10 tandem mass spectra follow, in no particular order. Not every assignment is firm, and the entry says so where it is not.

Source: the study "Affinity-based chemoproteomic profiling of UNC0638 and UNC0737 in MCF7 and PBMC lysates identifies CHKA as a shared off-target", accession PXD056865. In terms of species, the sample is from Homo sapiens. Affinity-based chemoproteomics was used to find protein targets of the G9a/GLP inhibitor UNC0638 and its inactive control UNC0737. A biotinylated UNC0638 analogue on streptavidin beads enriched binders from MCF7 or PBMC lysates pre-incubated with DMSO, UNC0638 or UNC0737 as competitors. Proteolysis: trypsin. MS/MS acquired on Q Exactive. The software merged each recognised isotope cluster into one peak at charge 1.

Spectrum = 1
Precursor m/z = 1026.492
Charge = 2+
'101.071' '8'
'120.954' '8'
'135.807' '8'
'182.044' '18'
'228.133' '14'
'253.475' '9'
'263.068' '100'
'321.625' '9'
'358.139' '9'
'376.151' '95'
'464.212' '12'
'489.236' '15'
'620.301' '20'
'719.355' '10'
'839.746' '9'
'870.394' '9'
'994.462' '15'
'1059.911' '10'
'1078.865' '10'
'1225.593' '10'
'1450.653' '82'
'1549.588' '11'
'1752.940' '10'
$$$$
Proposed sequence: DM[Oxidation]IILPEMVGSMVGVYN[Ammonia-loss]GK
Chance of being right: 0.40
Marked peaks: b2 at 263.068, b3-H2O at 358.139, b3 at 376.151, y4 at 464.212, b4 at 489.236, y6 at 620.301, y10 at 994.462, y14 at 1450.653

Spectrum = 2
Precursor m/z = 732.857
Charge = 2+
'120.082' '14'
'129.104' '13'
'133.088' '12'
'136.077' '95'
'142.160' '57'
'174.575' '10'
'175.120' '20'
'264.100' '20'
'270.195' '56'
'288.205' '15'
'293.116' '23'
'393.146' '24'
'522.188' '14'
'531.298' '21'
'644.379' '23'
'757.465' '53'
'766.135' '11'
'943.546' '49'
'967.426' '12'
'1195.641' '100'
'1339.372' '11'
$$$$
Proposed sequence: [Carbamyl]-GYEEWLLNEIR
Chance of being right: 0.85
Modified residues: carbamylation on the N-terminus | Stretches of unproven order: G1-Y2, N8-E9
Marked peaks: immonium Y at 136.077, y1 at 175.120, b2 at 264.100, y2-H2O at 270.195, y2 at 288.205, internal YE at 293.116, b3 at 393.146, b4 at 522.188, y4 at 531.298, y5 at 644.379, y6 at 757.465, y7 at 943.546

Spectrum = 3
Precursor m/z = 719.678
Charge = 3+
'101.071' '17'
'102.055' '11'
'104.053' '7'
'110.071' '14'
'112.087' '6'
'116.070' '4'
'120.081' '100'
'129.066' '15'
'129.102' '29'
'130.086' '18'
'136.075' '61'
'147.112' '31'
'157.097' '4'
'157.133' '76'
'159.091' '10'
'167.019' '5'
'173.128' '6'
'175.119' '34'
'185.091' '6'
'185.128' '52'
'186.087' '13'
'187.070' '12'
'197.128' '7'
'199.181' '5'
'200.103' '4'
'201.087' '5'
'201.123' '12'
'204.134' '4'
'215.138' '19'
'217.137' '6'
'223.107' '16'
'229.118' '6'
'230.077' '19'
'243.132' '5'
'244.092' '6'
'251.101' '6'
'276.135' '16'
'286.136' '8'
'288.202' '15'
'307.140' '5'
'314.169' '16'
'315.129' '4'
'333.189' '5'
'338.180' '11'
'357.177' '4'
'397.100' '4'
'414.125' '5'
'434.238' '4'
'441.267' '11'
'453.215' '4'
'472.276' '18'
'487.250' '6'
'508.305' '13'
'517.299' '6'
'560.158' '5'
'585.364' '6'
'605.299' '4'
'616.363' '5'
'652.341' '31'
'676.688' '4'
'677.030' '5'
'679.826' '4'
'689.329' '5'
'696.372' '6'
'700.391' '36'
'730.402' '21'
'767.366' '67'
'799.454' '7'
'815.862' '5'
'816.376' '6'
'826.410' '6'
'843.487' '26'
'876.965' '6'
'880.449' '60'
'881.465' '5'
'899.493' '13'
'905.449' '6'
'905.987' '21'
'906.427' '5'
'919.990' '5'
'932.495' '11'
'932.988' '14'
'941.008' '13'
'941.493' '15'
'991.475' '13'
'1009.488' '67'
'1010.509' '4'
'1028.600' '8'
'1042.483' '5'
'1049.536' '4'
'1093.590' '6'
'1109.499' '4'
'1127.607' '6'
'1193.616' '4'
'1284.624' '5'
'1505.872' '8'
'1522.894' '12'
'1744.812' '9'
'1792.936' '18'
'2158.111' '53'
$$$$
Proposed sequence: AGGEVIDSVTWHHYYLN[Ammonia-loss]GR
Chance of being right: 0.35
Marked peaks: a2 at 101.071, immonium E at 102.055, immonium H at 110.071, immonium R-NH3 at 112.087, b2 at 129.066, immonium Y at 136.075, immonium W at 159.091, y1 at 175.119, b3 at 186.087, b4 at 315.129, y7++ at 453.215, y5 at 605.299, y13++ at 815.862, y8 at 1042.483

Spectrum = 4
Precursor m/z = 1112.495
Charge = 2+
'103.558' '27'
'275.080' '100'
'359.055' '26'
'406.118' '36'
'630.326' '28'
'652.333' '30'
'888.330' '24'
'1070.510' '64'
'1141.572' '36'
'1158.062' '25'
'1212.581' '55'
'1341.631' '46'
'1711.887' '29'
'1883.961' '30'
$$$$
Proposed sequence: NC[Carbamidomethyl]MESFLEAASLMSQVSYR via the M+1 peak
Chance of being right: 0.90
Modified residues: carbamidomethylation on C2 | Taxon: Homo sapiens | Stretches of unproven order: N1-C2, E4-L7, S11-S14, Q15-R19
Marked peaks: b2 at 275.080, b3 at 406.118, y5 at 652.333, y9 at 1070.510, y10 at 1141.572, y11 at 1212.581, y12 at 1341.631

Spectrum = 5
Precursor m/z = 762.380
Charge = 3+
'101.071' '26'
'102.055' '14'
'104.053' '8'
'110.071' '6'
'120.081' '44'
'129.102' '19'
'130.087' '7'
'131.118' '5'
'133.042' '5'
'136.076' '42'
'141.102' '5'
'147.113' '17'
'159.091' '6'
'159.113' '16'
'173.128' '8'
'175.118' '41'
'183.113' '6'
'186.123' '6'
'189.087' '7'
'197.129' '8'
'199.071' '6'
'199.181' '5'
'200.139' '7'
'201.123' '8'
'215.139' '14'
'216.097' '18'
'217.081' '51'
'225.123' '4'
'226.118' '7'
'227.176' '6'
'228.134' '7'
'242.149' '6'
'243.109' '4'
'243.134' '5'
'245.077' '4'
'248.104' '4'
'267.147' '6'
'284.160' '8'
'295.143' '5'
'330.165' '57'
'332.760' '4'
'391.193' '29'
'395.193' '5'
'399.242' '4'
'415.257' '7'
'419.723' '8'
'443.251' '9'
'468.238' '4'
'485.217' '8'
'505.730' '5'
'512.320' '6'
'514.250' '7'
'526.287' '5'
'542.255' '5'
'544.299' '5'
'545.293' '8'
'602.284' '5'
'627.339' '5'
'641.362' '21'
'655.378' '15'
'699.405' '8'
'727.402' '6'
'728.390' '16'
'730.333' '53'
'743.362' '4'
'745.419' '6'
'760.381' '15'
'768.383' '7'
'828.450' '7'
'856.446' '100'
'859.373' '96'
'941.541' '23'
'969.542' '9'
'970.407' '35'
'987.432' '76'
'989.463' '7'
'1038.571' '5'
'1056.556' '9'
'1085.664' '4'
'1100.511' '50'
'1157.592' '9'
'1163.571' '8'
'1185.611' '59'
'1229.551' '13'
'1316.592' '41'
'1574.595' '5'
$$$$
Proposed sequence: IRELESQISELQED[Dehydrated]LESER
Chance of being right: 0.80
Not ruled out: IRELESQISELQEDLE[Dehydrated]SER (0.10)
Positional isomers that this scan does not fully resolve.
Taxon: Homo sapiens
Marked peaks for the first candidate: immonium Q at 101.071, immonium E at 102.055, internal IS-CO at 173.128, y1 at 175.118, internal IS-H2O at 183.113, internal ES-CO at 189.087, internal ES-H2O at 199.071, internal IS at 201.123, internal EL-CO at 215.139, internal SQ at 216.097, internal ES at 217.081, internal EL-H2O at 225.123, internal QI at 242.149, internal EL at 243.134, internal LES at 330.165, y3 at 391.193, b3 at 399.242, b7-H2O++ at 419.723, internal ISEL at 443.251, y8-H2O++ at 485.217, b4 at 512.320, y9-NH3++ at 542.255, b5 at 641.362, b6 at 728.390, y6 at 730.333, a7 at 828.450, b7 at 856.446, y7 at 859.373, a8 at 941.541, b8 at 969.542, y8-NH3 at 970.407, y8 at 987.432, b9-H2O at 1038.571, b9 at 1056.556, y9 at 1100.511, b10 at 1185.611, y10 at 1229.551, y11 at 1316.592

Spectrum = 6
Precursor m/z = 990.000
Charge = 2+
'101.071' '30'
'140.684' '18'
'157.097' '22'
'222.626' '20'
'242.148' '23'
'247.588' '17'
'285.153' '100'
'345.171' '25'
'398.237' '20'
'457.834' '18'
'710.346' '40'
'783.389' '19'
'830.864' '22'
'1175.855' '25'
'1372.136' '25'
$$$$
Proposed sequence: [Carbamyl]-LQLQQEMELLNAYQSK
Chance of being right: 0.40
Marked peaks: immonium Q at 101.071, b1 at 157.097, internal QL at 242.148, b2 at 285.153, y3-NH3 at 345.171, b3 at 398.237, y6 at 710.346, b6 at 783.389

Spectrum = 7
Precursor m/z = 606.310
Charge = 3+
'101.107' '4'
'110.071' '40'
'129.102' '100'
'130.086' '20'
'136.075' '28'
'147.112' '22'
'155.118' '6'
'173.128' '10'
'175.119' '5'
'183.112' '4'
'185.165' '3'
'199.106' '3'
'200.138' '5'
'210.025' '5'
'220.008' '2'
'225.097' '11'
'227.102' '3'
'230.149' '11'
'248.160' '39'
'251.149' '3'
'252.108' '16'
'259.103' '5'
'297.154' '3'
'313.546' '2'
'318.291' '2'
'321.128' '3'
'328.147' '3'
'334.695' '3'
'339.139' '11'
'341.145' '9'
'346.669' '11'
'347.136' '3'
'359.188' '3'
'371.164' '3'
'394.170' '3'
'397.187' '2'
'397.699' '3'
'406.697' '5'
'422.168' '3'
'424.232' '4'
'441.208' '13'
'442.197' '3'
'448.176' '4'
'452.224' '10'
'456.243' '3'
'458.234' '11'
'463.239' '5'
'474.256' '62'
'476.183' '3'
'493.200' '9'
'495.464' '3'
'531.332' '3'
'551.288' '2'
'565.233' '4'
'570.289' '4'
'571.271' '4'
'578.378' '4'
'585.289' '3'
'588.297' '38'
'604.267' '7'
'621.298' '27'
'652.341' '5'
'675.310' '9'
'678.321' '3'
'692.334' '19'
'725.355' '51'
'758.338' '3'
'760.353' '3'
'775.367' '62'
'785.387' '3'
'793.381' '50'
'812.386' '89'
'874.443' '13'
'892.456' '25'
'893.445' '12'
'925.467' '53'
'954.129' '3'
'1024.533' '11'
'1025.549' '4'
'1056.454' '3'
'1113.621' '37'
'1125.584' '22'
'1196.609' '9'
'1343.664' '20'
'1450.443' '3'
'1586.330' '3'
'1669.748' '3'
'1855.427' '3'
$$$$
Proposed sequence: unassigned

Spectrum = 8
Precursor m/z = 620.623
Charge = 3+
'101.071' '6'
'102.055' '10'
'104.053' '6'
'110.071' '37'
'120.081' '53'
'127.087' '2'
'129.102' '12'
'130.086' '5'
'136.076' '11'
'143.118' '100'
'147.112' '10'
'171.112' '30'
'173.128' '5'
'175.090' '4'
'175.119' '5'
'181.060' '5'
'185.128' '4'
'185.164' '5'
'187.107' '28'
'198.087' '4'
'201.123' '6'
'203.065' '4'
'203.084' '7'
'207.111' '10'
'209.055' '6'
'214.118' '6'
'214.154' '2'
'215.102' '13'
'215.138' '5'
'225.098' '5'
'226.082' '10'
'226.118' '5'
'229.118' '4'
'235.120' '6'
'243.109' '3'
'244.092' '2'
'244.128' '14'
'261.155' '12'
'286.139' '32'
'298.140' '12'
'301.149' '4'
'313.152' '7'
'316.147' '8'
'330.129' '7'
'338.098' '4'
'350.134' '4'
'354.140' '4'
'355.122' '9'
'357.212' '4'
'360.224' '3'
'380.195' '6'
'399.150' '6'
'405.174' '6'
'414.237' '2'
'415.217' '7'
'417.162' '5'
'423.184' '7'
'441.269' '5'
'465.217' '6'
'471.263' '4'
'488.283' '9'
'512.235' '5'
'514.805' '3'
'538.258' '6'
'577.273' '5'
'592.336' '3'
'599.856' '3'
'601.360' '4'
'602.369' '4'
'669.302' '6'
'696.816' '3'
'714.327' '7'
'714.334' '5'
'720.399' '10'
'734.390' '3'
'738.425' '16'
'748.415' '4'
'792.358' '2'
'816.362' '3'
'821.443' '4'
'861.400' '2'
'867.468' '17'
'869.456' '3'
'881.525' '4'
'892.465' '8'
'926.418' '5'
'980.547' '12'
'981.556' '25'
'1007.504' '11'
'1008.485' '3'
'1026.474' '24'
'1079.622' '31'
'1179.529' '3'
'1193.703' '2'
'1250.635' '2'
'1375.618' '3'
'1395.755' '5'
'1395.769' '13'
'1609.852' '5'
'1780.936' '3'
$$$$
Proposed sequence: QNEIAMFPHEVNHFF
Chance of being right: 0.90
Modified residues: none | Taxon: Homo sapiens | Stretches of unproven order: Q1-N2, E3-I4, A5-F7, E10-H13
Marked peaks: a1 at 101.071, immonium E at 102.055, immonium M at 104.053, immonium H at 110.071, immonium F at 120.081, b2-H2O at 225.098, b2-NH3 at 226.082, b2 at 243.109, y2 at 313.152, b3-H2O at 354.140, b3-NH3 at 355.122, y7++ at 465.217, b5-H2O at 538.258, internal PHEVN at 577.273, b6-H2O at 669.302, b12-H2O++ at 696.816, internal PHEVNH at 714.327, y6 at 792.358, b7-H2O at 816.362, y8-H2O at 1008.485, y8 at 1026.474, b10-H2O at 1179.529, y11 at 1375.618

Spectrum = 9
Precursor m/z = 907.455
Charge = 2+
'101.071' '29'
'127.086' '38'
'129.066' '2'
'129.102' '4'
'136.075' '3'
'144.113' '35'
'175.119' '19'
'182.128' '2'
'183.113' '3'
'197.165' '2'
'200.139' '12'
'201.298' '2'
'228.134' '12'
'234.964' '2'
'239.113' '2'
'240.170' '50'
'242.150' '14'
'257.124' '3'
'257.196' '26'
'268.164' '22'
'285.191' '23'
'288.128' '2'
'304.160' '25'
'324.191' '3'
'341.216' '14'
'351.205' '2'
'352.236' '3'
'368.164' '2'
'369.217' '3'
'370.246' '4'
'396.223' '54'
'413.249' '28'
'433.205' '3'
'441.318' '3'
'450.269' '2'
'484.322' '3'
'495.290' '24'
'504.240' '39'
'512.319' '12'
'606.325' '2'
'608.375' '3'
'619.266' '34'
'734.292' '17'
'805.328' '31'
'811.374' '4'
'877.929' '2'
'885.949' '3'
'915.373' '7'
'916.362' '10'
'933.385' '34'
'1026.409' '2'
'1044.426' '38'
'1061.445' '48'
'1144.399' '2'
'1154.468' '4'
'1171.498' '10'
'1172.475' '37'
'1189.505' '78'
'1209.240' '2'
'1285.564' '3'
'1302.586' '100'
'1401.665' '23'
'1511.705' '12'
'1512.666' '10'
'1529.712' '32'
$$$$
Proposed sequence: K[Carbamyl]IQVLQQQADDAEER
Chance of being right: 0.80
Not ruled out: [Carbamyl]-KIQVLQQQADDAEER (0.05)
Positional isomers that this scan does not fully resolve.
Marked peaks for the first candidate: immonium Q at 101.071, a1 at 144.113, y1 at 175.119, internal QV-CO at 200.139, internal QV at 228.134, internal IQ at 242.150, internal QQ at 257.124, a2 at 257.196, b2-NH3 at 268.164, b2 at 285.191, y2 at 304.160, internal IQV at 341.216, b3-NH3 at 396.223, b3 at 413.249, y3 at 433.205, a4 at 484.322, b4-NH3 at 495.290, y4 at 504.240, b4 at 512.319, b5-NH3 at 608.375, y5 at 619.266, y6 at 734.292, y7 at 805.328, y8-H2O at 915.373, y8-NH3 at 916.362, y8 at 933.385, y9-NH3 at 1044.426, y9 at 1061.445, y10-H2O at 1171.498, y10-NH3 at 1172.475, y10 at 1189.505, y11-NH3 at 1285.564, y11 at 1302.586, y12 at 1401.665, y13-H2O at 1511.705, y13 at 1529.712

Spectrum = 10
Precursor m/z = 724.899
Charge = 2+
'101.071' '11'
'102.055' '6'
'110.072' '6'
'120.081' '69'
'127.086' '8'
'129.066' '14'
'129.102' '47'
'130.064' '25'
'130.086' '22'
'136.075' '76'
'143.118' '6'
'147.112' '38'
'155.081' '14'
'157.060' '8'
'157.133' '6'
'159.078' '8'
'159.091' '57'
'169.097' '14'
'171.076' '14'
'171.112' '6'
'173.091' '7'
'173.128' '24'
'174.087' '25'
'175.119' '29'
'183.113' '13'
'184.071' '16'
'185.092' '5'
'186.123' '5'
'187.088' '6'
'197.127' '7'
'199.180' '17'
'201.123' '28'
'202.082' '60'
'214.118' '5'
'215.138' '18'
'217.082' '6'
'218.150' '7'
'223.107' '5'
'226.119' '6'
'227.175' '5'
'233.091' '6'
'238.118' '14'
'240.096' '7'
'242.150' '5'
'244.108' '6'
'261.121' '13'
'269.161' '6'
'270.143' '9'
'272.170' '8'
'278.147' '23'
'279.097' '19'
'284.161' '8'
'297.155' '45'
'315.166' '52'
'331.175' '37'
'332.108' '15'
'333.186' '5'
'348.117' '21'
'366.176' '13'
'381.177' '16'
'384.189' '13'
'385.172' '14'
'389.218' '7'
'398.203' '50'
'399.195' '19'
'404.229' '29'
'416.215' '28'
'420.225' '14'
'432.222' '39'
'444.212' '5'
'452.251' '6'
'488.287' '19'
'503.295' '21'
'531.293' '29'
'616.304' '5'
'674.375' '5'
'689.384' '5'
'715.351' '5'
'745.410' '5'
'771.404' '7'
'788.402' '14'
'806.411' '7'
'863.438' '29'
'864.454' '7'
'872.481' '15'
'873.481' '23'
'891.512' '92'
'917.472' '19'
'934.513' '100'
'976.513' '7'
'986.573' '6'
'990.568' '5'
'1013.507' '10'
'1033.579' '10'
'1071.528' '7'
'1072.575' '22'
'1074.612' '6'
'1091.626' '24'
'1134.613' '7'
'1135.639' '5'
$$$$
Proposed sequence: NSITVPYK[Carbamyl]VWAK
Chance of being right: 0.90
Modified residues: carbamylation on K8 | Taxon: Homo sapiens | Stretches of unproven order: N1-S2, P6-K8
Marked peaks: y1-H2O at 129.102, y1-NH3 at 130.086, immonium Y at 136.075, y1 at 147.112, immonium W at 159.091, a2 at 174.087, b2-H2O at 184.071, y2-NH3 at 201.123, b2 at 202.082, y2 at 218.150, b3-H2O at 297.155, b3 at 315.166, b4-H2O at 398.203, y3 at 404.229, b4 at 416.215, internal PYK[Carbamyl] at 432.222, y4 at 503.295, internal VPYK[Carbamyl] at 531.293, internal PYK[Carbamyl]VWA at 788.402, y7 at 934.513, y8 at 1033.579